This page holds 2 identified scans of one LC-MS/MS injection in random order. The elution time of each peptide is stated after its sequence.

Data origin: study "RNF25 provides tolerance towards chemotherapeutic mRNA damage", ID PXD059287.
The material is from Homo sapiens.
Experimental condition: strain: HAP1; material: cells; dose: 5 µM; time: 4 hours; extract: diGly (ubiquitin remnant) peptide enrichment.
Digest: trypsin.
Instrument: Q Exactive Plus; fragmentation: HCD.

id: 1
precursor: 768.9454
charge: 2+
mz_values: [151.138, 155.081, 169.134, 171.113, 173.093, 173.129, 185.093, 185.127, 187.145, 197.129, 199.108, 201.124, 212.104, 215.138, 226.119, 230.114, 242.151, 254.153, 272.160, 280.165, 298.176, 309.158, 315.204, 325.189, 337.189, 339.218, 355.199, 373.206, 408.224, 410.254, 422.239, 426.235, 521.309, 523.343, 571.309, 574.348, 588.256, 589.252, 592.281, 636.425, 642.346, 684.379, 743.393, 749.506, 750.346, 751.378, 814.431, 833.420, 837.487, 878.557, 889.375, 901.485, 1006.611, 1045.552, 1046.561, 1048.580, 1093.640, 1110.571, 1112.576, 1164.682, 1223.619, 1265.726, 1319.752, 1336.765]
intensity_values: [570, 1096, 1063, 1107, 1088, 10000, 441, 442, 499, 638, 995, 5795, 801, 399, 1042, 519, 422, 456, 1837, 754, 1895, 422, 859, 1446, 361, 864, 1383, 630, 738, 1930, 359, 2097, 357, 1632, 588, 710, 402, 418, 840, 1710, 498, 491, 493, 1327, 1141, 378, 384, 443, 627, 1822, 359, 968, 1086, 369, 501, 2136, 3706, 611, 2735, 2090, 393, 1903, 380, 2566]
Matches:
  TVATASQEIIIASTK(+4), 99%
Assignments:
151.14  y1+
155.08  AT-H2O internal
171.11  VA internal
173.09  AT internal
173.13  a2+
185.13  IA internal
201.12  b2+
254.15  b3-H2O+
272.16  b3+
339.22  y3+
355.20  b4-H2O+
373.21  b4+
410.25  y4+
426.24  b5-H2O+
523.34  y5+
636.43  y6+
749.51  y7+
878.56  y8+
1006.61  y9+
1093.64  y10+
1164.68  y11+
1265.73  y12+
1319.75  y13-NH3+
1336.77  y13+
Elution time: 51.3 minutes

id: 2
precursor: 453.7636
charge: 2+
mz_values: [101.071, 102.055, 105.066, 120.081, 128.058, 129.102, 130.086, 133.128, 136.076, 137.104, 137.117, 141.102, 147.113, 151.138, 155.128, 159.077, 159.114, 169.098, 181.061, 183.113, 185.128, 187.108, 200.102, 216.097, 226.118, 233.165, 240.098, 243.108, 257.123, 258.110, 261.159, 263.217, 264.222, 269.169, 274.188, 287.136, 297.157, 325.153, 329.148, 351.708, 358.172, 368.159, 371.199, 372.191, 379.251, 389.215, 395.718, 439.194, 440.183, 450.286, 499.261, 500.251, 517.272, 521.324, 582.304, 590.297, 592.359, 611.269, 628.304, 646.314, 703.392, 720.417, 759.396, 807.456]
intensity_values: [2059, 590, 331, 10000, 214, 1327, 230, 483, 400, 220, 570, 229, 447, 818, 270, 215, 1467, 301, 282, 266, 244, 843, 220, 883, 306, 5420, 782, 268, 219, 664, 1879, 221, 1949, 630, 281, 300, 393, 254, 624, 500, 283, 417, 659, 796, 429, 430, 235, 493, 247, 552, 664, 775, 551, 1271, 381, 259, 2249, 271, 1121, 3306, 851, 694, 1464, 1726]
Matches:
  VSQAAADLK(+4), 99%
Assignments:
101.07  imm(Q)
133.13  y1-H2O+
151.14  y1+
159.11  a2+
169.10  b2-H2O+
187.11  b2+
258.11  AAD internal
264.22  y2+
287.14  SQA internal
297.16  b3-H2O+
329.15  AAAD internal
351.71  y7-H2O++
358.17  SQAA internal
379.25  y3+
395.72  y8-NH3++
450.29  y4+
521.32  y5+
592.36  y6+
703.39  y7-NH3+
720.42  y7+
807.46  y8+
Elution time: 22.5 minutes